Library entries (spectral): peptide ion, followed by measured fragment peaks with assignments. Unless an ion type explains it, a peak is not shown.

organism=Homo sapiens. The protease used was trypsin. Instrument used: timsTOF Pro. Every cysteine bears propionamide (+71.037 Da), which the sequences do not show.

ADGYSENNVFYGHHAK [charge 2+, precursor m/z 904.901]
403.184	0.073 (int GHHA)
494.186	0.138 (b5)
549.290	0.829 (y5)
623.226	0.090 (b6)
658.312	0.152 (y11++)
701.828	0.192 (y12++)
712.351	0.584 (y6)
719.261	0.077 (b7-H2O)
737.274	0.140 (b7)
783.364	0.099 (y13++)
787.832	0.112 (b14-NH3++)
811.872	0.209 (y14++)
831.859	0.076 (b15++)
859.423	0.767 (y7)
895.900	0.355 (precursor-H2O++)
896.396	1.000 (precursor-NH3++)
950.384	0.285 (b9)
958.503	0.181 (y8)
1072.538	0.083 (y9)
1186.588	0.094 (y10)
1402.649	0.079 (y12)
Certainty: confident, 99%

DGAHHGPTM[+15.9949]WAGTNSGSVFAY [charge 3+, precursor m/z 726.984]
253.121	0.251 (y2)
381.153	0.243 (b4)
400.189	0.309 (y3)
518.208	0.169 (b5)
589.243	0.239 (b11++)
716.797	0.171 (b14-NH3++)
768.823	0.195 (b15++)
797.322	0.155 (b16++)
831.840	0.525 (b17-H2O++)
840.846	0.852 (b17++)
881.372	0.688 (b18-H2O++)
881.879	0.929 (b18-NH3++)
890.384	0.683 (b18++)
890.880	1.000 (y17-H2O++)
920.361	0.201 (b9)
963.914	0.832 (b19++)
990.917	0.232 (b20-NH3++)
999.430	0.464 (b20++)
999.939	0.825 (b20++ isotope)
1002.460	0.171 (y10)
1003.945	0.271 (y19++)
1177.488	0.204 (b11)
Certainty: probable, 85%
Other contenders: DGAHHGP[+15.9949]TMWAGTNSGSVFAY [unlikely, 10%]